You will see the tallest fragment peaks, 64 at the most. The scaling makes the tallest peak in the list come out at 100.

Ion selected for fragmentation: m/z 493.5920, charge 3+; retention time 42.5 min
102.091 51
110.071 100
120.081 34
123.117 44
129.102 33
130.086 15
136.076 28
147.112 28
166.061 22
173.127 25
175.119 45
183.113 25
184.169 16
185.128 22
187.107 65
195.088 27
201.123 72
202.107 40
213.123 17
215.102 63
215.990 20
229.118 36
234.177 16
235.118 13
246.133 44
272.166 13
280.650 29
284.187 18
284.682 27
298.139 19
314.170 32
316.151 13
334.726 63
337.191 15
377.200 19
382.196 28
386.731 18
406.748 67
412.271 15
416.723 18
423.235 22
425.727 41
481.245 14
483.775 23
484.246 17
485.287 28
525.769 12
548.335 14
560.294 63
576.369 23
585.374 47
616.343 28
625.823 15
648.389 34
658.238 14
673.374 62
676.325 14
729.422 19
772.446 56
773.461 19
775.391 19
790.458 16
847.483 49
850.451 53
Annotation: y1 = 175.12 | y2 = 272.17 | y6 = 616.34 | y7 2+ = 377.20 | y8 = 850.45 | y8 2+ = 425.73 | y10 2+ = 525.77 | y12 2+ = 625.82 | b2 = 229.12 | b3 = 316.15 | y8-H2O 2+ = 416.72 | y9-H2O 2+ = 481.25 | b3-H2O = 298.14 | a2 = 201.12 | immonium H = 110.07
Assignment: LDSLAEPHGLSSPR - 0.99
Calculated mass: 1477.7525 Da; Mass error: +1.1 ppm; Protein: Rho guanine nucleotide exchange factor 5 (Arhgef5, E9Q7D5); Location: 1099-1112; Taxon: Mus musculus
Further peaks fit a co-eluting peptide: DVVLHTFR [z=2] - b2 = 215.10 | b3 = 314.17 | y3 = 423.24 | y4 = 560.29 | y5 = 673.37 | y6 = 772.45

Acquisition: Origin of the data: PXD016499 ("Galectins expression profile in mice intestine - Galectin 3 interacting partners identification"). The biological material was derived from Mus musculus. The protein sample was treated with trypsin for digestion. Fragmentation by HCD.